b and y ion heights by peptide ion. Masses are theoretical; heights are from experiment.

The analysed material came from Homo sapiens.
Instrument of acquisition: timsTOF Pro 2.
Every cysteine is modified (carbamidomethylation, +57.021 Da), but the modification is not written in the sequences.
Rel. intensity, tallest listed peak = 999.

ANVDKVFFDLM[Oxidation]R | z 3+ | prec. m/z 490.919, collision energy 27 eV
322.154	403	y2+
435.238	354	y3+
536.286	758	y8++
550.265	790	y4+
593.800	677	y9++
627.346	564	b6+
697.334	709	y5+
774.414	580	b7+
844.402	999	y6+
943.471	403	y7+

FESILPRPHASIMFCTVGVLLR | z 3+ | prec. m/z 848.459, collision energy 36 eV
277.118	302	b2+
364.150	437	b3+
401.287	999	y3+
477.234	219	b4+
500.355	114	y4+
532.800	603	y9++
539.296	406	b9++
557.377	614	y5+
574.814	552	b10++
590.318	458	b5+
598.320	104	y10++
618.330	780	b11++
656.445	718	y6+
674.872	697	b12++
740.392	833	b13++
757.493	562	y7+
813.927	583	b14++
843.472	500	b7+
893.942	437	b15++
917.524	458	y8+
944.466	323	b16++
977.529	645	y17++
994.000	343	b17++
1022.511	291	b18++
1034.071	833	y18++
1064.592	583	y9+
1090.613	312	y19++
1128.587	104	b20++
1134.129	645	y20++
1195.633	114	y10+
1198.651	135	y21++
1235.653	229	b11+
1348.737	291	b12+
1395.749	302	y12+
1479.778	114	b13+
1603.845	114	y14+

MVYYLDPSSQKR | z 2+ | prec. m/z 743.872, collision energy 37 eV
231.116	283	b2+
394.180	118	b3+
518.305	149	y4+
557.243	299	b4+
605.337	278	y5+
670.327	51	b5+
702.389	999	y6+
785.354	139	b6+
817.416	288	y7+
930.500	340	y8+
1093.564	232	y9+
1256.627	221	y10+
1355.695	57	y11+

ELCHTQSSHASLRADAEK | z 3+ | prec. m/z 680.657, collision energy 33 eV
347.193	578	y3+
403.165	749	b3+
480.759	999	y9++
533.257	734	y5+
540.224	656	b4+
619.765	375	b11++
636.321	671	y12++
641.271	375	b5+
750.874	999	y14++
819.403	343	y15++
847.389	343	b15++
889.474	203	y8+
899.418	172	y16++
960.511	453	y9+

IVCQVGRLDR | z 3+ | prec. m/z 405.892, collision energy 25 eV
358.214	232	y6++
373.190	87	b3+
403.230	163	y3+
422.243	163	y7++
501.249	163	b4+
502.259	999	y8++
551.793	58	y9++
559.331	221	y4+
616.353	70	y5+

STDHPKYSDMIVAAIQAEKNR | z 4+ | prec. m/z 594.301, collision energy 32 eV
289.162	232	y2+
373.201	464	y6++
417.257	454	y3+
429.743	424	y7++
441.173	484	b4+
465.262	676	y8++
500.780	525	y9++
546.299	252	y4+
550.315	293	y10++
581.745	323	b10++
617.337	999	y5+
638.287	202	b11++
666.321	232	b6+
723.340	212	b13++
745.395	494	y6+
758.859	394	b14++
858.479	504	y7+
916.416	646	b8+
929.516	585	y8+
1000.553	424	y9+
1031.443	313	b9+
1099.622	131	y10+

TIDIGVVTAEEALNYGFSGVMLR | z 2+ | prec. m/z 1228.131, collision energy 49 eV
288.203	292	y2+
330.166	999	b3+
419.243	629	y3+
443.250	292	b4+
500.271	651	b5+
518.312	651	y4+
575.333	258	y5+
599.340	236	b6+
662.365	640	y6+
698.408	719	b7+
799.456	550	b8+
809.434	123	y7+
866.455	471	y8+
870.493	595	b9+
999.536	427	b10+
1029.519	415	y9+
1128.578	123	b11+
1143.562	517	y10+
1199.615	606	b12+
1256.646	225	y11+
1312.699	135	b13+
1327.683	168	y12+
1456.725	471	y13+
1585.768	258	y14+
1589.806	270	b15+
1656.805	393	y15+

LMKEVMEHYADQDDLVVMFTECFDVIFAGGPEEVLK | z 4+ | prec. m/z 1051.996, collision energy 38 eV
488.308	638	y4+
523.779	457	y10++
580.322	132	y11++
629.856	409	y12++
714.403	132	y6+
732.378	120	b6+
771.425	505	y7+
828.446	999	y8+
840.919	373	y15++
899.483	337	y9+
909.906	241	b15++
959.440	530	b16++
1008.974	277	b17++
1046.552	481	y10+
1074.494	626	b18++
1148.028	349	b19++
1159.636	590	y11+
1308.142	470	y23++
1373.731	590	y13+
1474.136	132	b24++
1520.800	277	y14+
1523.671	241	b25++
1580.213	144	b26++

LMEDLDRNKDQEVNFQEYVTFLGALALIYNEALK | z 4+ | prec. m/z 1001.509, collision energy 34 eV
260.197	360	y2+
331.234	133	y3+
460.277	599	y4+
574.320	853	y5+
574.340	839	y10++
737.383	613	y6+
793.878	133	b13++
850.467	599	y7+
963.551	653	y8+
1014.556	480	y18++
1034.588	799	y9+
1147.672	333	y10+
1184.050	919	b19++
1218.709	360	y11+
1234.574	480	b20++
1275.731	360	y12+
1308.108	573	b21++
1364.650	999	b22++
1393.161	626	b23++
1428.679	519	b24++
1485.221	160	b25++
1520.740	320	b26++

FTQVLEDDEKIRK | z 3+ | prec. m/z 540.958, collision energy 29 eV
452.248	845	y7++
516.770	500	y8++
573.312	679	y9++
622.846	999	y10++
673.436	269	y5+
737.399	474	y12++
788.462	128	y6+
903.489	756	y7+
1032.532	141	y8+
1145.616	141	y9+

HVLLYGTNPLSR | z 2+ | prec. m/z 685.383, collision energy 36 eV
237.135	793	b2+
350.219	507	b3+
375.235	777	y3+
463.303	967	b4+
472.288	793	y4+
586.331	174	y5+
626.366	745	b5+
687.378	476	y6+
744.400	619	y7+
898.478	380	b8+
907.463	999	y8+
1020.547	602	y9+
1133.631	761	y10+
1232.700	174	y11+